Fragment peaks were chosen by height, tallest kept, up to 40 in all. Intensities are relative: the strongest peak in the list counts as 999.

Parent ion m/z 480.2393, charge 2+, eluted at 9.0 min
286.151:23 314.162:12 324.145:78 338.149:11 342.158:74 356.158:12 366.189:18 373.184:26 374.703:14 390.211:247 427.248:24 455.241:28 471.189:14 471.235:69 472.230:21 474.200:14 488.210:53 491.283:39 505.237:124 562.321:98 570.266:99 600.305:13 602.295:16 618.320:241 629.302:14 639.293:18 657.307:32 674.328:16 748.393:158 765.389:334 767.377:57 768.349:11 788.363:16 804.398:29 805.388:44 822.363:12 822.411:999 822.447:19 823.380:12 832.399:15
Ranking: {"HGFIDSQR": "high"}
PTMs: none | Monoisotopic mass: 958.4621 Da | Precursor error: +2.0 ppm | Share of listed intensity explained: 82%
Peaks accounted for: 390.211 -> y3, 505.237 -> y4, 618.320 -> y5, 765.389 -> y6, 822.411 -> y7, 342.158 -> b3, 455.241 -> b4, 570.266 -> b5, 657.307 -> b6, 286.151 -> y2-NH3, 373.184 -> y3-NH3, 488.210 -> y4-NH3, 600.305 -> y5-H2O, 804.398 -> y7-H2O, 805.388 -> y7-NH3, 324.145 -> b3-H2O, 639.293 -> b6-H2O, 314.162 -> a3, 427.248 -> a4, 629.302 -> a6, 471.235 -> prec-H2O^2

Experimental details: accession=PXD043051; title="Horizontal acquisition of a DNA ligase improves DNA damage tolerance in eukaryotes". The sample derives from Adineta vaga. The sample: material: whole animal soluble protein extract. The peptides come from proteins digested with trypsin. Run on timsTOF Pro.